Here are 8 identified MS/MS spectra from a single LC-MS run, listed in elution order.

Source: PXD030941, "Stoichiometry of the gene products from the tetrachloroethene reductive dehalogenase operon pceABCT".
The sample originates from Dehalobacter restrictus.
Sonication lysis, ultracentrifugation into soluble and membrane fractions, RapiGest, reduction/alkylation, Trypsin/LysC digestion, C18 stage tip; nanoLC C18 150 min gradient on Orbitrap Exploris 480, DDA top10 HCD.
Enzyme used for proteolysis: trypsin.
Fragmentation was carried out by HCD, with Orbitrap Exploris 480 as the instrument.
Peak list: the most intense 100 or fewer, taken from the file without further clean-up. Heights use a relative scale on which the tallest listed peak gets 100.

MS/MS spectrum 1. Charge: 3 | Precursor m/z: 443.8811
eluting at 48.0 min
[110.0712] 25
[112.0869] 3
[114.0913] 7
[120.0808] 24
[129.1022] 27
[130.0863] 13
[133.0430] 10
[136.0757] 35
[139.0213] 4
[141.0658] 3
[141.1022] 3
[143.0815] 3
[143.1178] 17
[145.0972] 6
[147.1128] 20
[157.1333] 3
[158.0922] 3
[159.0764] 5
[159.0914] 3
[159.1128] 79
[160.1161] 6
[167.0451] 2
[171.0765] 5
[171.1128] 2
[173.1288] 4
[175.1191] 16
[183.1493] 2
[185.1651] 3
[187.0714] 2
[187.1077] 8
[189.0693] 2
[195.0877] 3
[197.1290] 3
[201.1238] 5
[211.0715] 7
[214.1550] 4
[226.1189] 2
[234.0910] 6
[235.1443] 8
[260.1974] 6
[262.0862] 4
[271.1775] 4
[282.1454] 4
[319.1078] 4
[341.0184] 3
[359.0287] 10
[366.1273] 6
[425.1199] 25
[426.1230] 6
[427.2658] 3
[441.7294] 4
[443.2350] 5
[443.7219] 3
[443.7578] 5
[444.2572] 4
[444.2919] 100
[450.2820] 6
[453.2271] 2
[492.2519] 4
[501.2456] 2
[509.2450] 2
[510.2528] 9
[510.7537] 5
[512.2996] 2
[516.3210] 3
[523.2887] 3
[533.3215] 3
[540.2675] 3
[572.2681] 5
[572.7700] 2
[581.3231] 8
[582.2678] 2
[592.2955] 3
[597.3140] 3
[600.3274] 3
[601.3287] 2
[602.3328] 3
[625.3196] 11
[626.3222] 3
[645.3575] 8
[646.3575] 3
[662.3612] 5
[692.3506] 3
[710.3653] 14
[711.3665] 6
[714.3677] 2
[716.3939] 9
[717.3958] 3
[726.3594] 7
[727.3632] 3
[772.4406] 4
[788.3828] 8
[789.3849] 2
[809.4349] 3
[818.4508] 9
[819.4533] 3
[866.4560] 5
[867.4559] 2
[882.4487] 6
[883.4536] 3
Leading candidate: SVC(cam)TGVEM(ox)FRK (confidence 0.99)
From protein: Elongation factor Tu (tuf, A0A857DGL7); Precursor neutral mass: 1328.621 Da
Identified fragments:
147.1128 y(1)
450.2820 y(3)
597.3140 y(4)
726.3594 y(5)
882.4487 y(7)
441.7294 y(7) 2+
492.2519 y(8) 2+
572.2681 y(9) 2+
187.1077 b(2)
129.1022 y(1)-H2O
130.0863 y(1)-NH3
533.3215 y(4)-CH4SO
662.3612 y(5)-CH4SO
818.4508 y(7)-CH4SO
540.2675 y(9)-CH4SO 2+
159.1128 a(2)
319.1078 C(cam)TG internal
112.0869 Imm-R-NH3
120.0808 Imm-F
133.0430 Imm-C(cam)
160.1161 a(2) isotope
572.7700 y(9) 2+ isotope
727.3632 y(5) isotope
819.4533 y(7)-CH4SO isotope
883.4536 y(7) isotope

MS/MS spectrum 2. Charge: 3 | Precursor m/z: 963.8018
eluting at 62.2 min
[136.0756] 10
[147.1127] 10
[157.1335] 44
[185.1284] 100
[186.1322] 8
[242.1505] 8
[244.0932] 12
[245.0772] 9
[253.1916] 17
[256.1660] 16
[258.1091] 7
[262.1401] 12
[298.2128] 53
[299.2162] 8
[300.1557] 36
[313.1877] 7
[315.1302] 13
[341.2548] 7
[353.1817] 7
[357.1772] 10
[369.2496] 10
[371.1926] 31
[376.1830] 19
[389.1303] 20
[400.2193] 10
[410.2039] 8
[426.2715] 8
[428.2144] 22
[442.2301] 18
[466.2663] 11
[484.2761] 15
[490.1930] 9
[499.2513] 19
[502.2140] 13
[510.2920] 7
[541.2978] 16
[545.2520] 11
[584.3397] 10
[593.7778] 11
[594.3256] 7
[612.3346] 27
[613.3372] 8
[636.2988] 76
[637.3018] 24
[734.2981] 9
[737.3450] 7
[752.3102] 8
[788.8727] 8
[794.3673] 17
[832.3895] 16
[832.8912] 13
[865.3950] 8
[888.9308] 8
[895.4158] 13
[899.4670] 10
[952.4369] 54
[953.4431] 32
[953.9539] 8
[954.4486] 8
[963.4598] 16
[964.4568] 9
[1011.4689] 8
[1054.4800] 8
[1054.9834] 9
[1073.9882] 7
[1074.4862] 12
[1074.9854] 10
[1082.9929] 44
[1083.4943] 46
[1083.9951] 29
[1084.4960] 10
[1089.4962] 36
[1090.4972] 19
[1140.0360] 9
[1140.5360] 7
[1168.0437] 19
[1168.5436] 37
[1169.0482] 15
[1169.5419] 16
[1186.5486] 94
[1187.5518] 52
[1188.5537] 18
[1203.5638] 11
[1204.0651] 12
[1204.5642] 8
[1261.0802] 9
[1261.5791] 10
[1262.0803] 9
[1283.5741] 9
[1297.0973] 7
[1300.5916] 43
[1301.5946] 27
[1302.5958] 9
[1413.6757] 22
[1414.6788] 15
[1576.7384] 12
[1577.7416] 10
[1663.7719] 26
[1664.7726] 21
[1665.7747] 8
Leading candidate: LALADAGIGSDEISYINPHGTGTPYNDK (confidence 0.99)
From protein: 3-oxoacyl-[acyl-carrier-protein] synthase 2 (fabF, A0A857DKU7); Precursor neutral mass: 2888.384 Da
Identified fragments:
147.1127 y(1)
262.1401 y(2)
376.1830 y(3)
636.2988 y(5)
737.3450 y(6)
794.3673 y(7)
895.4158 y(8)
952.4369 y(9)
1089.4962 y(10)
545.2520 y(10) 2+
1186.5486 y(11)
593.7778 y(11) 2+
1300.5916 y(12)
1413.6757 y(13)
1576.7384 y(14)
788.8727 y(14) 2+
1663.7719 y(15)
832.3895 y(15) 2+
888.9308 y(16) 2+
1054.4800 y(19) 2+
1082.9929 y(20) 2+
1168.0437 y(22) 2+
1203.5638 y(23) 2+
1261.0802 y(24) 2+
185.1284 b(2)
298.2128 b(3)
369.2496 b(4)
484.2761 b(5)
612.3346 b(7)
1168.5436 y(11)-H2O
1283.5741 y(12)-NH3
1073.9882 y(20)-H2O 2+
1074.4862 y(20)-NH3 2+
466.2663 b(5)-H2O
594.3256 b(7)-H2O
157.1335 a(2)
341.2548 a(4)
584.3397 a(7)
242.1505 AGI internal
244.0932 DAG internal
245.0772 DE internal
256.1660 ALA internal
258.1091 ADA internal
300.1557 LAD internal
315.1302 ADAG internal
357.1772 DAGI internal
371.1926 ALAD internal
389.1303 GSDE internal
490.1930 PYND internal
136.0756 Imm-Y
186.1322 b(2) isotope
299.2162 b(3) isotope
613.3372 b(7) isotope
637.3018 y(5) isotope
832.8912 y(15) 2+ isotope
953.4431 y(9) isotope
954.4486 y(9) 2nd isotope
1054.9834 y(19) 2+ isotope
1074.9854 y(20)-NH3 2+ isotope
1083.4943 y(20) 2+ isotope
1083.9951 y(20) 2+ 2nd isotope
1084.4960 y(20) 2+ 3rd isotope
1090.4972 y(10) isotope
1169.5419 y(11)-H2O isotope
1187.5518 y(11) isotope
1188.5537 y(11) 2nd isotope
1204.0651 y(23) 2+ isotope
1204.5642 y(23) 2+ 2nd isotope
1261.5791 y(24) 2+ isotope
1262.0803 y(24) 2+ 2nd isotope
1301.5946 y(12) isotope
1302.5958 y(12) 2nd isotope
1414.6788 y(13) isotope
1577.7416 y(14) isotope
1664.7726 y(15) isotope
1665.7747 y(15) 2nd isotope

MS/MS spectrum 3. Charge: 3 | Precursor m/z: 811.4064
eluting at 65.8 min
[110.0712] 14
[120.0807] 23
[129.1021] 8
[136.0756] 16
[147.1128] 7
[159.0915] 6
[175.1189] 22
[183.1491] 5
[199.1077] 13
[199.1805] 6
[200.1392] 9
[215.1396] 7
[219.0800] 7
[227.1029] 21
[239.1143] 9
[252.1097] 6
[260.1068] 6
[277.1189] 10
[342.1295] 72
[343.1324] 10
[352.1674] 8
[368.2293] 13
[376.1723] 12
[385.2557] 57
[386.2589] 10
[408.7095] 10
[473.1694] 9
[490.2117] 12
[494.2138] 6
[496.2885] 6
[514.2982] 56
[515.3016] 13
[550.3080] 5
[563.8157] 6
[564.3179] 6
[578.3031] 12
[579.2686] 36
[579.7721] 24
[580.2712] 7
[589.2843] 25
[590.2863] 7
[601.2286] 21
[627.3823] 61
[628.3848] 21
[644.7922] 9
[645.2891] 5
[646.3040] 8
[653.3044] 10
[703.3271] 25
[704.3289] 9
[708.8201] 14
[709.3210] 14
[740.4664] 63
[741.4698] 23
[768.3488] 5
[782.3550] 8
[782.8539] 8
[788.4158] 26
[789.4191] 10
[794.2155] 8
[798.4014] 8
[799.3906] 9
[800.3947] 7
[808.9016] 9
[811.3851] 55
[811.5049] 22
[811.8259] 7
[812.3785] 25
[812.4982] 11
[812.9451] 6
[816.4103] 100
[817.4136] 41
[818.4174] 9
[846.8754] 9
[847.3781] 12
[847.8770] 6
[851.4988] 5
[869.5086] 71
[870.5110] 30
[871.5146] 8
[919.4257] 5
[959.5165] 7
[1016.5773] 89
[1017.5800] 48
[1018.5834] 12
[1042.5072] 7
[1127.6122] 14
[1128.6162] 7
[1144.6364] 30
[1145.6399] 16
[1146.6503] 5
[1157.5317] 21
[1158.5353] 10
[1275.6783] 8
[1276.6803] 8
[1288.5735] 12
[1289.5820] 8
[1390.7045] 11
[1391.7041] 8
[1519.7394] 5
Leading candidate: THHNVGGLPEDMQFELIEPLR (confidence 0.99)
From protein: GMP synthase [glutamine-hydrolyzing] (guaA, A0A857DLK2); Precursor neutral mass: 2431.197 Da
Identified fragments:
175.1189 y(1)
385.2557 y(3)
514.2982 y(4)
627.3823 y(5)
740.4664 y(6)
869.5086 y(7)
1016.5773 y(8)
1144.6364 y(9)
1275.6783 y(10)
1390.7045 y(11)
1519.7394 y(12)
808.9016 y(13) 2+
239.1143 b(2)
376.1723 b(3)
490.2117 b(4)
589.2843 b(5)
646.3040 b(6)
703.3271 b(7)
352.1674 b(7) 2+
816.4103 b(8)
408.7095 b(8) 2+
1042.5072 b(10)
1157.5317 b(11)
579.2686 b(11) 2+
1288.5735 b(12)
644.7922 b(12) 2+
708.8201 b(13) 2+
782.3550 b(14) 2+
846.8754 b(15) 2+
368.2293 y(3)-NH3
496.2885 y(4)-H2O
851.4988 y(7)-H2O
1127.6122 y(9)-NH3
563.8157 y(9)-H2O 2+
798.4014 b(8)-H2O
799.3906 b(8)-NH3
788.4158 a(8)
199.1077 PE-CO internal
227.1029 PE internal
252.1097 HN internal
260.1068 MQ internal
277.1189 FE internal
342.1295 PED internal
473.1694 PEDM internal
601.2286 PEDMQ internal
110.0712 Imm-H
120.0807 Imm-F
343.1324 PED internal isotope
386.2589 y(3) isotope
515.3016 y(4) isotope
564.3179 y(9)-H2O 2+ isotope
579.7721 b(11) 2+ isotope
580.2712 b(11) 2+ 2nd isotope
590.2863 b(5) isotope
628.3848 y(5) isotope
645.2891 b(12) 2+ isotope
704.3289 b(7) isotope
709.3210 b(13) 2+ isotope
741.4698 y(6) isotope
782.8539 b(14) 2+ isotope
789.4191 a(8) isotope
800.3947 b(8)-NH3 isotope
817.4136 b(8) isotope
818.4174 b(8) 2nd isotope
847.3781 b(15) 2+ isotope
847.8770 b(15) 2+ 2nd isotope
870.5110 y(7) isotope
871.5146 y(7) 2nd isotope
1017.5800 y(8) isotope
1018.5834 y(8) 2nd isotope
1128.6162 y(9)-NH3 isotope
1145.6399 y(9) isotope
1146.6503 y(9) 2nd isotope
1158.5353 b(11) isotope
1276.6803 y(10) isotope
1289.5820 b(12) isotope
1391.7041 y(11) isotope

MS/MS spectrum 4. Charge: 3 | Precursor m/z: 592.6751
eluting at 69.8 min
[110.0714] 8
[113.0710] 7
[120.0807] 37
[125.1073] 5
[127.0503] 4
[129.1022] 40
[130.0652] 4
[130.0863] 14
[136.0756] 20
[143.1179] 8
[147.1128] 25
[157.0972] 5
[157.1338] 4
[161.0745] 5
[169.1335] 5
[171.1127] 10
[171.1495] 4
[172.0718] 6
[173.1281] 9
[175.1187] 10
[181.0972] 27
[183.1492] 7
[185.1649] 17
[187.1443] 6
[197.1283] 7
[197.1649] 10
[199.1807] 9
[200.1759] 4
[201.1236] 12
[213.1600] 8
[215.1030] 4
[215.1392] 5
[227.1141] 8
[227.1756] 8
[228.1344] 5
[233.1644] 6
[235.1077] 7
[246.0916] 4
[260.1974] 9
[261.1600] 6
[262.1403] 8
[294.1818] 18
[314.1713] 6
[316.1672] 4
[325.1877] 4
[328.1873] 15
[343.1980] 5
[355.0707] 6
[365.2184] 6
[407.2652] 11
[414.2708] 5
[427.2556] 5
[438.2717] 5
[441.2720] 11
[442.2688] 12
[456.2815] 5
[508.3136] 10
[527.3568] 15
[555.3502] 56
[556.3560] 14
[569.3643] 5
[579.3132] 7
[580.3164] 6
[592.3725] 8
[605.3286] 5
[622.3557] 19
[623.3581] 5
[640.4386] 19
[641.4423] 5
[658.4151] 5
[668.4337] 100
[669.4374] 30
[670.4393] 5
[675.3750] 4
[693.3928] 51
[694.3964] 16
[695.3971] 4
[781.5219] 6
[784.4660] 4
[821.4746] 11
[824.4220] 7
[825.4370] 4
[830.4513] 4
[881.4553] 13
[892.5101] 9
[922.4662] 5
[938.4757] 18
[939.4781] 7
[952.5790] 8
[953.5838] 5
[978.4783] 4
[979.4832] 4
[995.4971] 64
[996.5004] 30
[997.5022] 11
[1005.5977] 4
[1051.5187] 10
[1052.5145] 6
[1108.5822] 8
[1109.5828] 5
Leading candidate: KVDVLIIGGGMANTFLK (confidence 0.99)
From protein: Phosphoglycerate kinase (pgk, A0A857DM69); Precursor neutral mass: 1775.003 Da
Identified fragments:
147.1128 y(1)
260.1974 y(2)
407.2652 y(3)
508.3136 y(4)
622.3557 y(5)
693.3928 y(6)
881.4553 y(8)
938.4757 y(9)
995.4971 y(10)
1108.5822 y(11)
343.1980 b(3)
442.2688 b(4)
555.3502 b(5)
668.4337 b(6)
781.5219 b(7)
952.5790 b(10)
129.1022 y(1)-H2O
130.0863 y(1)-NH3
605.3286 y(5)-NH3
978.4783 y(10)-NH3
325.1877 b(3)-H2O
200.1759 a(2)
414.2708 a(4)
527.3568 a(5)
640.4386 a(6)
143.1179 IG-CO internal
171.1127 IG internal
172.0718 GGG internal
185.1649 VL-CO internal
199.1807 LI-CO internal
213.1600 VL internal
215.1030 VD internal
227.1756 LI internal
228.1344 IGG internal
233.1644 FL-CO internal
246.0916 GGM internal
261.1600 FL internal
314.1713 VDV internal
328.1873 DVL internal
427.2556 VDVL internal
441.2720 DVLI internal
120.0807 Imm-F
556.3560 b(5) isotope
623.3581 y(5) isotope
641.4423 a(6) isotope
669.4374 b(6) isotope
670.4393 b(6) 2nd isotope
694.3964 y(6) isotope
695.3971 y(6) 2nd isotope
939.4781 y(9) isotope
953.5838 b(10) isotope
979.4832 y(10)-NH3 isotope
996.5004 y(10) isotope
997.5022 y(10) 2nd isotope
1109.5828 y(11) isotope

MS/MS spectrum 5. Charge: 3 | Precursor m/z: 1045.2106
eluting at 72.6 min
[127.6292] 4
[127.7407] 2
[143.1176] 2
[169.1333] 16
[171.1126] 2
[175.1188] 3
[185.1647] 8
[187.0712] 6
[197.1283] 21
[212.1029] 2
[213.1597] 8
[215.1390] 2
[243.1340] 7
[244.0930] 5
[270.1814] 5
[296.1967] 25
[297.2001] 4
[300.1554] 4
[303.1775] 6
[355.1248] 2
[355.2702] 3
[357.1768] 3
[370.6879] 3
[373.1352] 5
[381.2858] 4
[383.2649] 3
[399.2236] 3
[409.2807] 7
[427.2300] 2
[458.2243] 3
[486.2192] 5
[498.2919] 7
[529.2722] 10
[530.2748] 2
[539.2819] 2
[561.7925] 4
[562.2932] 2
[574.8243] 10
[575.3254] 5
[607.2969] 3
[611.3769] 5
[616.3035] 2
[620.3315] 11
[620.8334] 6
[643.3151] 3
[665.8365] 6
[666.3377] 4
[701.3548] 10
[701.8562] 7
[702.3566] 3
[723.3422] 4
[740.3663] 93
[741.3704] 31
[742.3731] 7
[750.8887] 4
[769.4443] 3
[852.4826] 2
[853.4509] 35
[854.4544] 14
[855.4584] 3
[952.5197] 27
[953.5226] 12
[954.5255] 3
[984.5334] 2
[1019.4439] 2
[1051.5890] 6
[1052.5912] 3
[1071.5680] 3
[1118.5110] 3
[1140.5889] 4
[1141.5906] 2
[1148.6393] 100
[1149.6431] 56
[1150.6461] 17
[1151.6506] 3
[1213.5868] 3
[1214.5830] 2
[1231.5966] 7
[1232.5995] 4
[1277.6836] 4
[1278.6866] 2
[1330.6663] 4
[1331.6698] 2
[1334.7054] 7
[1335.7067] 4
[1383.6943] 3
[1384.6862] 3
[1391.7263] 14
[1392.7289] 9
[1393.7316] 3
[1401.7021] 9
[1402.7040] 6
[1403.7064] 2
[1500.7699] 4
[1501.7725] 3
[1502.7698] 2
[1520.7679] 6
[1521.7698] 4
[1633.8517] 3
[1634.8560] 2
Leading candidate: VIGIDLGTTNSC(cam)VAVLEGGEPVVIPNPEGAR (confidence 0.99)
From protein: Chaperone protein DnaK (dnaK, A0A857DFR9); Precursor neutral mass: 3132.610 Da
Identified fragments:
175.1188 y(1)
303.1775 y(3)
529.2722 y(5)
643.3151 y(6)
740.3663 y(7)
370.6879 y(7) 2+
853.4509 y(8)
427.2300 y(8) 2+
952.5197 y(9)
1051.5890 y(10)
1148.6393 y(11)
574.8243 y(11) 2+
1277.6836 y(12)
1334.7054 y(13)
1391.7263 y(14)
1520.7679 y(15)
1633.8517 y(16)
213.1597 b(2)
270.1814 b(3)
383.2649 b(4)
498.2919 b(5)
611.3769 b(6)
769.4443 b(8)
984.5334 b(10)
1071.5680 b(11)
1231.5966 b(12)
1330.6663 b(13)
1401.7021 b(14)
1500.7699 b(15)
723.3422 y(7)-NH3
852.4826 b(9)-H2O
1213.5868 b(12)-H2O
1383.6943 b(14)-H2O
1384.6862 b(14)-NH3
185.1647 a(2)
355.2702 a(4)
143.1176 IG-CO internal
169.1333 PV-CO internal
171.1126 IG internal
187.0712 EG internal
197.1283 PV internal
212.1029 PN internal
215.1390 LE-CO internal
243.1340 LE internal
244.0930 EGG internal
296.1967 PVV internal
300.1554 LEG internal
357.1768 LEGG internal
373.1352 EGGE internal
399.2236 IGID internal
409.2807 PVVI internal
297.2001 PVV internal isotope
530.2748 y(5) isotope
575.3254 y(11) 2+ isotope
741.3704 y(7) isotope
742.3731 y(7) 2nd isotope
854.4544 y(8) isotope
855.4584 y(8) 2nd isotope
953.5226 y(9) isotope
954.5255 y(9) 2nd isotope
1052.5912 y(10) isotope
1149.6431 y(11) isotope
1150.6461 y(11) 2nd isotope
1151.6506 y(11) 3rd isotope
1214.5830 b(12)-H2O isotope
1232.5995 b(12) isotope
1278.6866 y(12) isotope
1331.6698 b(13) isotope
1335.7067 y(13) isotope
1392.7289 y(14) isotope
1393.7316 y(14) 2nd isotope
1402.7040 b(14) isotope
1403.7064 b(14) 2nd isotope
1501.7725 b(15) isotope
1502.7698 b(15) 2nd isotope
1521.7698 y(15) isotope
1634.8560 y(16) isotope

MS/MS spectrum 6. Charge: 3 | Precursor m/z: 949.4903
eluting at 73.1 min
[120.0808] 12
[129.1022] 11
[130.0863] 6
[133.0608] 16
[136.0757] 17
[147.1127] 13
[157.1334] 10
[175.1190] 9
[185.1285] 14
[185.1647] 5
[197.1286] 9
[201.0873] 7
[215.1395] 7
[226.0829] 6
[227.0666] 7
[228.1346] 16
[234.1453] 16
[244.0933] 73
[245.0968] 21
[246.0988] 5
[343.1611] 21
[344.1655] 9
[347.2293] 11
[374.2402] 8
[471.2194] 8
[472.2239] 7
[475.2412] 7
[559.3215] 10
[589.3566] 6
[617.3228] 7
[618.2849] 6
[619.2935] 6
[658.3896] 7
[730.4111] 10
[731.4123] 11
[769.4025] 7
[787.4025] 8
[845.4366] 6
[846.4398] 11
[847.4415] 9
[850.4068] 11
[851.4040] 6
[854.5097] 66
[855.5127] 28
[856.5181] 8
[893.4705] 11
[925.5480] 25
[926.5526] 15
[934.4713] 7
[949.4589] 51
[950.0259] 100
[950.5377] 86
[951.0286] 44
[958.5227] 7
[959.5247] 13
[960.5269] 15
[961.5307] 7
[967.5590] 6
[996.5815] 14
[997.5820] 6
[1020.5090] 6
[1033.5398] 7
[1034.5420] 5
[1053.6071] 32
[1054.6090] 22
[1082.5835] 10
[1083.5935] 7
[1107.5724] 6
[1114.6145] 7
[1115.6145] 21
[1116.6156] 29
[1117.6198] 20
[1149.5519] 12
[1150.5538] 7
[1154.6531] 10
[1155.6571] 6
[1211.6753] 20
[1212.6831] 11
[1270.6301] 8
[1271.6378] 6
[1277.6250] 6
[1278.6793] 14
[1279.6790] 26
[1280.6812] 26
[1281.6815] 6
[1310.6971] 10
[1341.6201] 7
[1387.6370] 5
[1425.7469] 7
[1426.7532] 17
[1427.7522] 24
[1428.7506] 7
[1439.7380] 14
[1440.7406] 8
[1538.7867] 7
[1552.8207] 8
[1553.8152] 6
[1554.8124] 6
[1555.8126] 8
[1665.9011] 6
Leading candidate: ALLGADM(ox)VFVAAGMGGGTGTGAAPVVAEIAR (confidence 0.99)
From protein: Cell division protein FtsZ (ftsZ, A0A857DJR7); Precursor neutral mass: 2845.449 Da
Identified fragments:
175.1190 y(1)
559.3215 y(5)
658.3896 y(6)
854.5097 y(8)
925.5480 y(9)
996.5815 y(10)
1053.6071 y(11)
1154.6531 y(12)
1211.6753 y(13)
1426.7532 y(16)
185.1285 b(2)
787.4025 b(8)
934.4713 b(9)
1033.5398 b(10)
157.1334 a(2)
120.0808 Imm-F
855.5127 y(8) isotope
856.5181 y(8) 2nd isotope
926.5526 y(9) isotope
997.5820 y(10) isotope
1034.5420 b(10) isotope
1054.6090 y(11) isotope
1155.6571 y(12) isotope
1212.6831 y(13) isotope
1427.7522 y(16) isotope
1428.7506 y(16) 2nd isotope
Apparently also in the isolation window: DQVQFYGVIDNLENLK, 2+, precursor 947.98. Ions: y(1) 147.1127, b(2) 244.0933, b(3) 343.1611, y(3) 374.2402, b(4) 471.2194, b(5) 618.2849, y(6) 730.4111, y(7) 845.4366, y(8) 958.5227, y(10) 1114.6145

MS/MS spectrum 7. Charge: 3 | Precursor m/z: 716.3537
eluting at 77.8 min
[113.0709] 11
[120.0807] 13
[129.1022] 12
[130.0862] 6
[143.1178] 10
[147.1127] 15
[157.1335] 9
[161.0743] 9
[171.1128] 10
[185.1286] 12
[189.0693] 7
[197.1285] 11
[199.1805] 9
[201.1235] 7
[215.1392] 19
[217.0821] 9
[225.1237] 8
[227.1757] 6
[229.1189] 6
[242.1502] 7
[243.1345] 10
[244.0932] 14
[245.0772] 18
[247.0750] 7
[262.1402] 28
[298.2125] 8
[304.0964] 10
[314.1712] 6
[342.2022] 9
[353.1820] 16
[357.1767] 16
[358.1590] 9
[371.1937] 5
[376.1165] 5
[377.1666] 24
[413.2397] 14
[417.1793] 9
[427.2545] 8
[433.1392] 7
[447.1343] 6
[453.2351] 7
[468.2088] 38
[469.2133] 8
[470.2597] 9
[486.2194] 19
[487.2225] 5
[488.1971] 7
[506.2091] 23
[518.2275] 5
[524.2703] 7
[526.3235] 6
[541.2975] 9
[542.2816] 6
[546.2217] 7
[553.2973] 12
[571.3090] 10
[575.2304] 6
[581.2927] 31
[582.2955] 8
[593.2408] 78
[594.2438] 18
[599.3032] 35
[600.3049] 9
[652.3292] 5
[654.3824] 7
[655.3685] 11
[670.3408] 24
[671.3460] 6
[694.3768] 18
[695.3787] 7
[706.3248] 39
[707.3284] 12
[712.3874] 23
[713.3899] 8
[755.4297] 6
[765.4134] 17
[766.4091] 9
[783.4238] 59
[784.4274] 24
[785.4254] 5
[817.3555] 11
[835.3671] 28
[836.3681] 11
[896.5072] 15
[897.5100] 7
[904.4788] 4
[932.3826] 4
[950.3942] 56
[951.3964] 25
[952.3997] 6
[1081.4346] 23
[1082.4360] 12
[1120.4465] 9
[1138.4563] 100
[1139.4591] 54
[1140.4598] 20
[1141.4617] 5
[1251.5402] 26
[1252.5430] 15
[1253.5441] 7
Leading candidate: ELQDIIAILGMDELSEDDK (confidence 0.99)
From protein: ATP synthase subunit beta (atpD, A0A857DMA9); Precursor neutral mass: 2146.039 Da
Identified fragments:
147.1127 y(1)
262.1402 y(2)
377.1666 y(3)
506.2091 y(4)
593.2408 y(5)
706.3248 y(6)
835.3671 y(7)
950.3942 y(8)
1081.4346 y(9)
1138.4563 y(10)
1251.5402 y(11)
243.1345 b(2)
371.1937 b(3)
486.2194 b(4)
599.3032 b(5)
712.3874 b(6)
783.4238 b(7)
896.5072 b(8)
129.1022 y(1)-H2O
130.0862 y(1)-NH3
488.1971 y(4)-H2O
575.2304 y(5)-H2O
817.3555 y(7)-H2O
932.3826 y(8)-H2O
1120.4465 y(10)-H2O
225.1237 b(2)-H2O
353.1820 b(3)-H2O
468.2088 b(4)-H2O
581.2927 b(5)-H2O
694.3768 b(6)-H2O
765.4134 b(7)-H2O
215.1392 a(2)
571.3090 a(5)
755.4297 a(7)
143.1178 LG-CO internal
157.1335 IA-CO internal
161.0743 GM-CO internal
171.1128 LG internal
185.1286 IA internal
189.0693 GM internal
199.1805 II-CO internal
201.1235 LS internal
217.0821 SE internal
227.1757 II internal
229.1189 DI internal
242.1502 LQ internal
244.0932 QD internal
245.0772 DE internal
247.0750 MD internal
298.2125 IIA internal
304.0964 GMD internal
342.2022 DII internal
357.1767 LQD internal
358.1590 DEL internal
376.1165 MDE internal
413.2397 DIIA internal
417.1793 LGMD internal
433.1392 GMDE internal
447.1343 SEDD internal
470.2597 LQDI internal
469.2133 b(4)-H2O isotope
487.2225 b(4) isotope
582.2955 b(5)-H2O isotope
594.2438 y(5) isotope
600.3049 b(5) isotope
695.3787 b(6)-H2O isotope
707.3284 y(6) isotope
713.3899 b(6) isotope
784.4274 b(7) isotope
785.4254 b(7) 2nd isotope
836.3681 y(7) isotope
897.5100 b(8) isotope
951.3964 y(8) isotope
952.3997 y(8) 2nd isotope
1082.4360 y(9) isotope
1139.4591 y(10) isotope
1140.4598 y(10) 2nd isotope
1141.4617 y(10) 3rd isotope
1252.5430 y(11) isotope
1253.5441 y(11) 2nd isotope

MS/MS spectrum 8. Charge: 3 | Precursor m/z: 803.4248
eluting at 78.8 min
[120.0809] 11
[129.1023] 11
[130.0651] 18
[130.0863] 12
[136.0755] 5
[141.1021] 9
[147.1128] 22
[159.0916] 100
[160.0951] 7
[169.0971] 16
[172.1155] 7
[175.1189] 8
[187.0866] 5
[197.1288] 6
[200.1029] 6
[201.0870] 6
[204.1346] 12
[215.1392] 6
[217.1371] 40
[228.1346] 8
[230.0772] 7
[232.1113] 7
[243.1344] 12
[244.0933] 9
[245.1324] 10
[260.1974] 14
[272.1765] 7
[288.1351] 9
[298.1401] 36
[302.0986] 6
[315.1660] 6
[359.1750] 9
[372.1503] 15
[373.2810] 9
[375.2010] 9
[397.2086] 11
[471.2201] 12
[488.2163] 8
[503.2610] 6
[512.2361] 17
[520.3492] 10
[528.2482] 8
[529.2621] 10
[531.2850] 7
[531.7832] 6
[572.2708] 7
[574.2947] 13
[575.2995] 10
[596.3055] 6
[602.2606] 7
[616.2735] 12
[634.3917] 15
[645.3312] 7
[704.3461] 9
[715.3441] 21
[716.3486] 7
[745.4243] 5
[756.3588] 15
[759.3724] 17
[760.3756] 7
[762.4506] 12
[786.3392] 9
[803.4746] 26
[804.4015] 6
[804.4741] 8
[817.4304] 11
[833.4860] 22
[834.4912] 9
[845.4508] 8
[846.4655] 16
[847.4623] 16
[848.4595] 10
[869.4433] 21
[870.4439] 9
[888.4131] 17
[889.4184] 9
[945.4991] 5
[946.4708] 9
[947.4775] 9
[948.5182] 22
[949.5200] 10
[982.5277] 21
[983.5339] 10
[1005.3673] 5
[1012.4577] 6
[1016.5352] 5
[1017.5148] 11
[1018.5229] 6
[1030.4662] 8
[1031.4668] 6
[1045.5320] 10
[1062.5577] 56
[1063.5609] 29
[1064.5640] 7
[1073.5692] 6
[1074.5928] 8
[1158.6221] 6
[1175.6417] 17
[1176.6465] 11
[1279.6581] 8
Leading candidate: IPEGMIDLLPAELAQLEELEGK (confidence 0.99)
From protein: ATP phosphoribosyltransferase regulatory subunit (hisZ, A0A857DJK5); Precursor neutral mass: 2407.253 Da
Identified fragments:
147.1128 y(1)
204.1346 y(2)
704.3461 y(6)
817.4304 y(7)
1016.5352 y(9)
397.2086 b(4)
528.2482 b(5)
756.3588 b(7)
869.4433 b(8)
982.5277 b(9)
1279.6581 b(12)
129.1023 y(1)-H2O
130.0863 y(1)-NH3
315.1660 y(3)-H2O
870.4439 b(8) isotope
983.5339 b(9) isotope